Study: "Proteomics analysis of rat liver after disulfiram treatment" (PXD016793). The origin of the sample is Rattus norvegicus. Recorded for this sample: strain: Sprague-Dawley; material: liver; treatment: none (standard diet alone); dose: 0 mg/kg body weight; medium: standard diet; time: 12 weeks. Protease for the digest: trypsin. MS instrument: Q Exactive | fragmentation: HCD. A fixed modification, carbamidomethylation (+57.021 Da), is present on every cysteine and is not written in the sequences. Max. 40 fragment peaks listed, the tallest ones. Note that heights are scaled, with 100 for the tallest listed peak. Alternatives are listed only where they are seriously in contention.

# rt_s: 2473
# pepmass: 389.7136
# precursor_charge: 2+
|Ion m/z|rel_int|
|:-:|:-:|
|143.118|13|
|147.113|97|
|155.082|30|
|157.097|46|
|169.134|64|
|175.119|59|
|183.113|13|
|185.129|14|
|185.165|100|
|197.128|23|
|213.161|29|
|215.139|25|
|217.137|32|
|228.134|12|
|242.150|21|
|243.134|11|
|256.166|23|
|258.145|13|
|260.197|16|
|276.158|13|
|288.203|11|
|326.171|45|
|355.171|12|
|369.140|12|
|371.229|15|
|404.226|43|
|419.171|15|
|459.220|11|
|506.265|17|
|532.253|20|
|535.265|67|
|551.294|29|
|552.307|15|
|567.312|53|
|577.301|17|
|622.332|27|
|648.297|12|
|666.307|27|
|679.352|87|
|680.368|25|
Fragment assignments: 175.119 [y1+]; 404.226 [y4+]; 551.294 [y5+]; 622.332 [y6+]; 679.352 [y7+]; 157.097 [b2+]; 228.134 [b3+]
Interpretation: VGAFSAAR (prob. 99%)
Calculated monoisotopic mass: 777.4133 Da | Precursor mass error: -0.9 ppm | From protein: Vitamin K-dependent protein S (Pros1, P53813) | Residues whose order the peaks leave open: S5-A7